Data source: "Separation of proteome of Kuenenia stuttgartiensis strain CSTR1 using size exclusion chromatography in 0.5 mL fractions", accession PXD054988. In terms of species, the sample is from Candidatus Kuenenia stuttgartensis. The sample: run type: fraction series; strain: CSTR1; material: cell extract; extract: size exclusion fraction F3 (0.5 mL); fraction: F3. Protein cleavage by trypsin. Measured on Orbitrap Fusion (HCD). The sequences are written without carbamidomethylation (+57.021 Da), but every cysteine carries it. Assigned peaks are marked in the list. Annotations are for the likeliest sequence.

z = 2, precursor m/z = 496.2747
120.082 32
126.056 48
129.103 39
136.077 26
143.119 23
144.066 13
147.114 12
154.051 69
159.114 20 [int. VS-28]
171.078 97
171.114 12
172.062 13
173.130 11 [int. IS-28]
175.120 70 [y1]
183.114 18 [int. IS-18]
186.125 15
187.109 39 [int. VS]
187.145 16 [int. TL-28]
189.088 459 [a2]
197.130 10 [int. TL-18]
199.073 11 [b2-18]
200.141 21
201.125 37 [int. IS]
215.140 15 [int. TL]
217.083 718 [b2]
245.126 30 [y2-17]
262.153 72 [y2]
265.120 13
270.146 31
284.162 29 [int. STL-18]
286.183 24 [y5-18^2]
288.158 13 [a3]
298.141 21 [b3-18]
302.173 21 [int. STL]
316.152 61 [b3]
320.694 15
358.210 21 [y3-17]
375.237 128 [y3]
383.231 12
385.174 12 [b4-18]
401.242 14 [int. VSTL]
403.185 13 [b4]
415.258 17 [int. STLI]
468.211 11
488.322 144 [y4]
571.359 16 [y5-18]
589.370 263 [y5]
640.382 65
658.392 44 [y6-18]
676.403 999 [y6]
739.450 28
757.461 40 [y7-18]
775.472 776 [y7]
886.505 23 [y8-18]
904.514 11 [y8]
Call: SEVSTLISR
How sure: 99%
Modified residues: none | Elemental formula: C41H74N12O16 | Calculated mass: 990.5346 Da | Precursor error: +0.3 ppm | Backbone bonds with an ion: 8 of 8 | Source protein: Exonuclease SbcC (KsCSTR_07100, Q1PZM2) | Residues: 252-260 | Neutral mass: 990.535 Da | Termini: one end was not made by the enzyme | Order not fixed by the main ion series: none